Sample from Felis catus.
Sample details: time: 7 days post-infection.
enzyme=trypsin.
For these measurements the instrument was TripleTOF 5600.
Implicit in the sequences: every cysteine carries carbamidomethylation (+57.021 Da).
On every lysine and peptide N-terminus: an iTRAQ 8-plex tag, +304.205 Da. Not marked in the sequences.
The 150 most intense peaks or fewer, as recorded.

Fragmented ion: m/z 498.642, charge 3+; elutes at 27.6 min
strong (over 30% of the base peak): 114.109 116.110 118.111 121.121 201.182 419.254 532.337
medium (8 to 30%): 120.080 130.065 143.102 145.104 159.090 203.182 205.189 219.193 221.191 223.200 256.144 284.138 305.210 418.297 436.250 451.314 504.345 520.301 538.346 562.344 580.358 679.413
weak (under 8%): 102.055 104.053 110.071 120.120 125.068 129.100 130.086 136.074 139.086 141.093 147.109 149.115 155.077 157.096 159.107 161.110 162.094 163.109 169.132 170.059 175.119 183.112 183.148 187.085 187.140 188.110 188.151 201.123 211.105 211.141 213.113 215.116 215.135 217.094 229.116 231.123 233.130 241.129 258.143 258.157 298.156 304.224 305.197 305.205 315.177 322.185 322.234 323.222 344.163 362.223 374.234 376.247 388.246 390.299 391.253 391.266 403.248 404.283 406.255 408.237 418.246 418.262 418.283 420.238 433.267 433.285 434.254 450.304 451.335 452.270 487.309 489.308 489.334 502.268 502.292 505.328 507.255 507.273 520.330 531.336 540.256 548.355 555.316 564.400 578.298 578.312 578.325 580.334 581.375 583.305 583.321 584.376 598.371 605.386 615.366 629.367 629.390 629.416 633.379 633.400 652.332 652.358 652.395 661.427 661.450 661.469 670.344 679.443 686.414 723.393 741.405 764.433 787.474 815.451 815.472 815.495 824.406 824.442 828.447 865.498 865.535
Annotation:
451.314 → y1 +K
580.358 → y2 +E
865.498 → y4 +WV
419.254 → b1 +N
532.337 → b2 +L
629.390 → b3 +P
815.472 → b4 +W
562.344 → y2-H2O
504.345 → a2
787.474 → a4
102.055 → imm. E
159.090 → imm. W
305.210 → intact tag
114.109 → reporter
116.110 → reporter
118.111 → reporter
120.120 → reporter
121.121 → reporter
Peptide: NLPWVEK
Estimated probability: 90%
Molecular formula: C56[13C]14H112N16[15N]2O17
Theoretical neutral mass: 1492.8863 Da
Explained intensity: 45%
Backbone bonds with an ion: 6 of 6
Protein match: AAA+ ATPase domain-containing protein (RFC5, A0ABI7Z653)
Measured neutral mass: 1492.904 Da
Residues whose order the peaks leave open: none